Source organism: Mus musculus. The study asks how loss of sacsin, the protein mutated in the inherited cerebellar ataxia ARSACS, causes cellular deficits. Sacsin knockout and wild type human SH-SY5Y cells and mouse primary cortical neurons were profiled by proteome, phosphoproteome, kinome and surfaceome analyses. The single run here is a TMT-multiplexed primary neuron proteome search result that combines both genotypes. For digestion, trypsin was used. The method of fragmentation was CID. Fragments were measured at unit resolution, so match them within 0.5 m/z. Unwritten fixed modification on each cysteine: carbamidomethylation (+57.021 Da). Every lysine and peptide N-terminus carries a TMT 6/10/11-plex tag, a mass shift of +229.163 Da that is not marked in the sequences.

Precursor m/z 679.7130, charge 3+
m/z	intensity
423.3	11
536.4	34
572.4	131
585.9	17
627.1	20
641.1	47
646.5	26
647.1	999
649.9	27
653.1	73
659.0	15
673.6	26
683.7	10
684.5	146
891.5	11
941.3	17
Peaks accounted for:
* 572.4 = y3
* 536.4 = b5²⁺
* 649.9 = b7²⁺
* 684.5 = b8-H3PO4²⁺
* 647.1 = precursor-H3PO4³⁺
First choice: EEKPEVQS[Phospho]PVK (99%)
Formula: C79[13C]12H153N17[15N]3O29P; Error: +0.4 ppm; Share of listed intensity explained: 83%; Cleavages seen: 3 of 10; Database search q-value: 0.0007; Protein match: (E3-independent) E2 ubiquitin-conjugating enzyme UBE2O (Ube2o, Q6ZPJ3)